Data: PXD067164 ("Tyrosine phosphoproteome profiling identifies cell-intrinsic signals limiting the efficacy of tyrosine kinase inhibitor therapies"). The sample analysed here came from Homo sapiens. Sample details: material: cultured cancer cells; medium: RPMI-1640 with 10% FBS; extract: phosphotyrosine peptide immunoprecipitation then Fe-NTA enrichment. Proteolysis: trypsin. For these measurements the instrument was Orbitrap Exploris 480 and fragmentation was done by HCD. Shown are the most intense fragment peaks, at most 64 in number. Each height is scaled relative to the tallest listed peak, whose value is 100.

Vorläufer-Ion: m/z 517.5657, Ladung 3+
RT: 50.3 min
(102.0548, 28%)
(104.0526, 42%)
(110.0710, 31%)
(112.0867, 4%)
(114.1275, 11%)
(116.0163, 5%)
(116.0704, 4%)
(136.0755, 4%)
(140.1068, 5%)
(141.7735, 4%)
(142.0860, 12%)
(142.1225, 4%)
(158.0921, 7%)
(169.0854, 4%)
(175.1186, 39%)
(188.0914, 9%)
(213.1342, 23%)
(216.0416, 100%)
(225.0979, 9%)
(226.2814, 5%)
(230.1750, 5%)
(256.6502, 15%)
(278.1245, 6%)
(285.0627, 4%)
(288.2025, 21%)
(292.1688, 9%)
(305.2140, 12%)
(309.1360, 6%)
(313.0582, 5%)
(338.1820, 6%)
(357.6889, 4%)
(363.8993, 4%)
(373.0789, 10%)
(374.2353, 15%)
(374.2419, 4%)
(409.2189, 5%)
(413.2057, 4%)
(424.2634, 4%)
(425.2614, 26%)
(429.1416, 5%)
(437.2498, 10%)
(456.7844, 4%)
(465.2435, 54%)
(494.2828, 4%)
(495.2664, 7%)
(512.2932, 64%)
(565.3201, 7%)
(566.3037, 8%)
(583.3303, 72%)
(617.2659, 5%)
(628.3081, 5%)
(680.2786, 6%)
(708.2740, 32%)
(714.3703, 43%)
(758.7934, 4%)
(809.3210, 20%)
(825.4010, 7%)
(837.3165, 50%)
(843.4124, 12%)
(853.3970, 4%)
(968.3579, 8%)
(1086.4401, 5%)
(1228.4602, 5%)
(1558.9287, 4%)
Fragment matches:
mz,ion
102.0548,immonium E
104.0526,immonium M
110.0710,immonium H
112.0867,immonium R-NH3
136.0755,immonium Y
158.0921,y1-NH3
175.1186,y1
213.1342,y3^2
216.0416,immonium Y(ph)
225.0979,internal SH
256.6502,y4^2
288.2025,y2
292.1688,y5^2
305.2140,cleaved tag
338.1820,internal SHL
357.6889,y6^2
373.0789,internal Y(ph)E
409.2189,internal ASHL
413.2057,y7-H2O^2
425.2614,y3
437.2498,a1
465.2435,b1
494.2828,y4-H2O
495.2664,y4-NH3
512.2932,y4
565.3201,y5-H2O
566.3037,y5-NH3
583.3303,y5
680.2786,a2
708.2740,b2
714.3703,y6
809.3210,a3
825.4010,y7-H2O
837.3165,b3
843.4124,y7
968.3579,b4
1086.4401,y8
Assignment: (tmtpro)-C(cam)Y(ph)EMASHLR
Conf.: 0.99
PTMs: a TMTpro tag on the N-terminus, carbamidomethylation on C1 and phosphorylation on Y2 | Formula: C56[13C]7H101N16[15N]2O21PS2 | Precursor error: +0.6 ppm | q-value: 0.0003 | Taxon: Homo sapiens | Precursor neutral mass: 1549.675 Da